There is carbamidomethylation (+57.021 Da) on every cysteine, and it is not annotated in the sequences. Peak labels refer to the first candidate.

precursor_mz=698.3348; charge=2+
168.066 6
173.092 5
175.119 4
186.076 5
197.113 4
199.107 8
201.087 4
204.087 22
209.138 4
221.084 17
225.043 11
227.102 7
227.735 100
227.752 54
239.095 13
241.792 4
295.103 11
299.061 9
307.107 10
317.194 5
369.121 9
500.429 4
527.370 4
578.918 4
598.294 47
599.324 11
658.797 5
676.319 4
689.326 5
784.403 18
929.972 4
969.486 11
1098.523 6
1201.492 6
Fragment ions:
mz,ion
175.119,y1
317.194,y3
599.324,y6
784.403,y8
969.486,y10
1098.523,y11
598.294,y12++
201.087,b2
173.092,a2
689.326,precursor-H2O++
Best candidate: EAPEGQGQGPQAAR (0.99)
PTMs: none; Calculated monoisotopic mass: 1394.6539 Da; Matched intensity: 27%; Bond coverage: 7 of 13; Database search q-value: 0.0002; Precursor neutral mass: 1394.655 Da; Residues whose order the peaks leave open: E1-A2, G5-Q6, G7-Q8, G9-Q11

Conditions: The digesting enzyme was trypsin. Ions fragmented via HCD.